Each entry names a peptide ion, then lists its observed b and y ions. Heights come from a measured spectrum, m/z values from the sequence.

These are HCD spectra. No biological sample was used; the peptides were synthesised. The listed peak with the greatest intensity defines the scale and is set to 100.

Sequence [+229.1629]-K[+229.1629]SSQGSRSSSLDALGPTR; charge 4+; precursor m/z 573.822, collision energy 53
175.1190 100 y1
187.1133 2 y3++
276.1666 11 y2
294.2177 8 b1++
337.7337 6 b2++
373.2194 14 y3
381.2497 14 b3++
397.2400 4 b7+++
430.2408 45 y4
445.2790 18 b4++
473.7897 17 b5++
484.2720 3 b10+++
517.3057 12 b6++
521.9667 3 b11+++
543.3250 18 y5
560.3090 33 b12+++
587.4281 6 b1
595.3563 2 b7++
614.3621 57 y6
725.9044 6 b10++
729.3890 11 y7
839.9598 12 b12++
842.4730 4 y8
929.5051 3 y9
1016.5371 5 y10
1103.5691 3 y11

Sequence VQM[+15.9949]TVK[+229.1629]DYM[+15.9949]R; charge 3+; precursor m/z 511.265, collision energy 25
175.1190 10 y1
228.1343 45 b2
375.1697 5 b3
479.2549 31 y5++
528.7891 10 y6++
579.3129 38 y7++
600.2446 6 y4
652.8306 100 y8++
716.8599 10 y9++

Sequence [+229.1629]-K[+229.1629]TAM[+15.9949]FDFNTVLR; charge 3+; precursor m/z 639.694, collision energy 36
175.1190 100 y1
288.2030 10 y2
294.2177 23 b1++
344.7415 33 b2++
380.2601 60 b3++
387.2714 10 y3
453.7778 17 b4++
488.3191 10 y4
527.3120 5 b5++
584.8254 38 b6++
587.4281 7 b1
602.3621 18 y5
658.3597 15 b7++
715.3812 22 b8++
749.4304 92 y6
759.5129 5 b3
765.9050 17 b9++
815.4392 5 b10++
864.4574 28 y7
871.9812 5 b11++
1011.5258 32 y8
1158.5612 3 y9
1229.5983 2 y10
1330.6460 3 y11

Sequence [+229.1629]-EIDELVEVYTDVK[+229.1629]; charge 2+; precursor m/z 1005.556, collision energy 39
359.2128 62 b1
376.2757 66 y1
472.2969 20 b2
475.3441 100 y2
587.3238 75 b3
590.3711 31 y3
691.4188 24 y4
716.3664 70 b4
829.4504 56 b5
854.4821 35 y5
928.5189 32 b6
953.5505 23 y6
1057.5615 54 b7
1082.5931 14 y7
1156.6299 19 b8
1535.7678 14 b11

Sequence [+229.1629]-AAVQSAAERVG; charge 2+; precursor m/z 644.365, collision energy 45
175.1077 11 y2
301.2073 78 b1
331.2088 53 y3
372.2444 100 b2
460.2514 7 y4
471.3128 73 b3
531.2885 8 y5
557.3143 9 b9++
599.3714 38 b4
602.3256 9 y6
686.4034 32 b5
689.3577 12 y7
757.4406 22 b6
817.4163 12 y8
828.4777 12 b7
916.4847 8 y9
957.5203 8 b8
987.5218 12 y10

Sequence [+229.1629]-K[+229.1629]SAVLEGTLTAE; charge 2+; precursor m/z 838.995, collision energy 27
148.0604 3 y1
219.0975 5 y2
320.1452 4 y3
433.2293 2 y4
543.8498 16 b6++
572.3605 10 b7++
587.4281 3 b1
591.2985 2 y6
622.8843 59 b8++
679.4264 71 b9++
729.9503 100 b10++
745.4973 2 b3
765.4688 45 b11++
957.6497 9 b5
1086.6923 12 b6
1143.7137 5 b7
1244.7615 10 b8
1357.8456 11 b9

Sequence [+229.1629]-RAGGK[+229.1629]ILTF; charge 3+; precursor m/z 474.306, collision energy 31
166.0863 76 y1
193.6393 6 b1++
267.1339 33 y2
386.2713 32 b1
457.3084 4 b2
464.8083 9 b5++
521.3503 35 b6++
577.8923 40 b7++
628.4162 100 b8++
964.6029 4 y7
1035.6400 3 y8

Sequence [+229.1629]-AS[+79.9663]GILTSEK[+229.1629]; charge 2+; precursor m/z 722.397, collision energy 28
301.2073 58 b1
376.2757 75 y1
468.2057 60 b2
505.3183 22 y2
525.2272 8 b3
592.3503 49 y3
638.3112 56 b4
693.3980 75 y4
751.3953 33 b5
806.4821 80 y5
919.5662 11 y6
976.5876 100 y7
1068.5176 8 b8

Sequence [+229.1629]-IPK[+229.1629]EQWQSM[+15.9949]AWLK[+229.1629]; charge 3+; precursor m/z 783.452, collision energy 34
343.2543 100 b1
376.2757 50 y1
463.8074 19 b4++
489.3598 44 y2
527.8367 25 b5++
620.8763 31 b6++
675.4391 38 y3
684.9056 62 b7++
728.4216 38 b8++
746.4763 31 y4
801.9393 12 b9++
837.4579 12 b10++
893.5116 12 y5
930.4976 6 b11++
980.5436 12 y6
1003.5504 31 y12++

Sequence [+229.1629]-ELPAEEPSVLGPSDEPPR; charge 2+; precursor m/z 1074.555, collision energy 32
175.1190 6 y1
272.1717 2 y2
359.2128 72 b1
369.2245 71 y3
472.2969 100 b2
498.2671 66 y4
569.3496 5 b3
613.2940 1 y5
625.8224 1 y12++
640.3867 9 b4
769.4293 21 b5
797.3788 5 y7
838.9099 4 y16++
854.4003 16 y8
895.4520 5 y17++
898.4719 38 b6
967.4843 10 y9
995.5247 1 b7
1066.5527 2 y10
1082.5568 3 b8
1181.6251 7 b9
1250.6376 30 y12
1294.7092 8 b10
1351.7307 3 b11
1379.6802 7 y13
1508.7228 3 y14
1579.7599 2 y15
1650.8424 5 b14
1676.8126 17 y16
1779.8850 3 b15
1789.8967 2 y17

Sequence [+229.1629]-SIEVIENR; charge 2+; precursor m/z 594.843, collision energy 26
175.1190 20 y1
289.1619 100 y2
317.2022 13 b1
418.2045 3 y3
430.2863 9 b2
559.3289 25 b3
630.3569 14 y5
658.3973 25 b4
759.3995 9 y6
771.4814 25 b5
872.4836 12 y7
900.5240 89 b6
1014.5669 14 b7

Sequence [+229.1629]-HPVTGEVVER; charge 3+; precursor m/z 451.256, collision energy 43
175.1190 23 y1
184.1182 7 b1++
232.6446 4 b2++
282.1788 1 b3++
304.1616 5 y2
361.2133 1 b5++
367.2291 100 b1
403.2299 9 y3
464.2819 3 b2
502.2984 11 y4
563.3503 2 b3
631.3409 3 y5
688.3624 10 y6
789.4101 14 y7
888.4785 2 y8